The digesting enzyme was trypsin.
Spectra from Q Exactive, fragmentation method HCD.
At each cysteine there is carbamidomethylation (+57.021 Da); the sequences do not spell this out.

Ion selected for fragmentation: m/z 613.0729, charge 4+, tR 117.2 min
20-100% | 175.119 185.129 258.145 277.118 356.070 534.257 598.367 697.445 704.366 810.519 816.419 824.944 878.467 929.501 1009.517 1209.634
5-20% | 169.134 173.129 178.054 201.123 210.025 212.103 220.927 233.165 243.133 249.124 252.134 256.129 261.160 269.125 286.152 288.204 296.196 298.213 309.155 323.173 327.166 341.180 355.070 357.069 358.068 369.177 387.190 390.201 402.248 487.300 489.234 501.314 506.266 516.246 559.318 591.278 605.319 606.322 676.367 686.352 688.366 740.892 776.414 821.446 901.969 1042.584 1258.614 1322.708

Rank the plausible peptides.
SGIEFIGPPASAISLMGSKSESKR
Reliability: 99%

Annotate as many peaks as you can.
| m/z | ion |
|---|---|
| 175.119 | y1 |
| 606.322 | y5 |
| 821.446 | y7 |
| 878.467 | y8 |
| 1009.517 | y9 |
| 1209.634 | y11 |
| 605.319 | y11²⁺ |
| 1322.708 | y12 |
| 740.892 | y14²⁺ |
| 776.414 | y15²⁺ |
| 824.944 | y16²⁺ |
| 901.969 | y18²⁺ |
| 688.366 | y20³⁺ |
| 258.145 | b3 |
| 387.190 | b4 |
| 534.257 | b5 |
| 704.366 | b7 |
| 816.419 | y16-NH3²⁺ |
| 369.177 | b4-H2O |
| 516.246 | b5-H2O |
| 686.352 | b7-H2O |
| 676.367 | a7 |
| 252.134 | GPP internal |
| 256.129 | PAS internal |
| 323.173 | GPPA internal |
| 327.166 | PASA internal |
| 390.201 | IEF internal |

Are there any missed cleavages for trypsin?
2 altogether: after K19 and K23.

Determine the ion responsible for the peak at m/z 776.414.
Identity of m/z 776.414: y15²⁺ - the last 15 residues (ASAISLMGSKSESKR), charge 2+.

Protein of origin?
Methylcrotonoyl-coa carboxylase biotinylated subunitprotein-like protein (LtaPh_3136200, A0A640KPA4, Leishmania tarentolae), residues 154 to 177.

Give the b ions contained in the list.
b3, b4, b5 and b7.